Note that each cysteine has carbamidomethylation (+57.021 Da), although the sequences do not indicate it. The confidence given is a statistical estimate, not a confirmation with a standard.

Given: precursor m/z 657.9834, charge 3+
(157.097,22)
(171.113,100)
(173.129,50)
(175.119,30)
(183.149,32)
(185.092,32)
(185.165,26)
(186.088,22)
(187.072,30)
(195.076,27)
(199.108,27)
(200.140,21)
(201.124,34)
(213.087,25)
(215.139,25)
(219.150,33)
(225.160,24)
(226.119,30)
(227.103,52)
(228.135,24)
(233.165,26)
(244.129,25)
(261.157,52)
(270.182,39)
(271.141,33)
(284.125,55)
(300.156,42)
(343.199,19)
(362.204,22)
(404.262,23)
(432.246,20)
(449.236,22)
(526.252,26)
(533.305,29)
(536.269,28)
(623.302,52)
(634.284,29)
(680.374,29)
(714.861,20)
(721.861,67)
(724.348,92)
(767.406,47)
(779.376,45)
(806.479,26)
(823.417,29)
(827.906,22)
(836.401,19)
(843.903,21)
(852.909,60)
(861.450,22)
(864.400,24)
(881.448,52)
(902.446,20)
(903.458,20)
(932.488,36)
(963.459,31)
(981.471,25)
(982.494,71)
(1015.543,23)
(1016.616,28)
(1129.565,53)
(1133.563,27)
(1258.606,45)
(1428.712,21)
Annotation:
175.12: y1
213.09: b2-H2O
284.13: int PEG
300.16: int EGL
404.26: y3
526.25: int PEGLE
533.31: y4
680.37: y5
714.86: y12++
767.41: y6
779.38: y13++
827.91: y14++
881.45: y7
982.49: y8
1129.57: y9
1258.61: y10
1428.71: y12
Interpretation: ETSPEGLEFTNSFETKR 0.99
PTMs: none | Elemental formula: C85H130N22O32 | Mass error: +3.2 ppm | Matched intensity: 29% | Bonds covered: 12 of 16 | Protein match: Uncharacterized protein (HMPREF0397_2045, D5RFR0) | Species: Fusobacterium nucleatum | Precursor neutral mass: 1970.928 Da | Order taken from the database: E1-S3, G6-L7, T15-K16

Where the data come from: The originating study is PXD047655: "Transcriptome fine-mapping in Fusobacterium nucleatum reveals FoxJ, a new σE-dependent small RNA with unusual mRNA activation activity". Source organism: Fusobacterium nucleatum subsp. nucleatum ATCC 23726. Experimental condition: strain: ATCC 23726; material: cells; genome: NZ_CP028109.1. Digest: trypsin. Measured on Orbitrap Fusion (HCD).